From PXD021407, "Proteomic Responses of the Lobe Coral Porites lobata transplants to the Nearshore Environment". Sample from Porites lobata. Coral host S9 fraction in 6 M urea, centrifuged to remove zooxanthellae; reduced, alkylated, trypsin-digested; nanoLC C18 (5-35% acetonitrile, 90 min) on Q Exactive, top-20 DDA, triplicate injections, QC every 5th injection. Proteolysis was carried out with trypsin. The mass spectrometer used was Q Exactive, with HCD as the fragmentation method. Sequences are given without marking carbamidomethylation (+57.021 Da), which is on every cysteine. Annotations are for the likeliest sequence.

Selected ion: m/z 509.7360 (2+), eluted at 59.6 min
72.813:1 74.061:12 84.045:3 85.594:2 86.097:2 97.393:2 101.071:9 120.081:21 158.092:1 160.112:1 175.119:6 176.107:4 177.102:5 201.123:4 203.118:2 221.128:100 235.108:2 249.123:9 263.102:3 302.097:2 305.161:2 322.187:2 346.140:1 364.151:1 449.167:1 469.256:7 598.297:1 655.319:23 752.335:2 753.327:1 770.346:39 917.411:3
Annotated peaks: y1+ +R at 175.119, y2+ +F at 322.187, y3+ +F at 469.256, y4+ +E at 598.297, y5+ +G at 655.319, y6+ +D at 770.346, y7+ +F at 917.411, b2+ +TF at 249.123, b3+ +D at 364.151, y1-NH3+ at 158.092, y2-NH3+ at 305.161, y6-H2O+ at 752.335, y6-NH3+ at 753.327, b3-H2O+ at 346.140, a1+ at 74.061, a2+ at 221.128, int FD-CO at 235.108, int FD at 263.102, int DGE at 302.097, int FDGE at 449.167, imm(E-H2O) at 84.045, imm(F) at 120.081
Interpretation: TFDGEFFR
Confidence in the match: 0.99
Next best: none in contention
Elemental formula: C48H63N11O14
Monoisotopic mass: 1017.4556 Da
Bond coverage: 7 of 7
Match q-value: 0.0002
Protein match: Uncharacterized protein (PLOB_00033580, A0ABN8NZN7)
Organism: Porites lobata
Observed mass: 1017.457 Da
Stretches of unproven order: none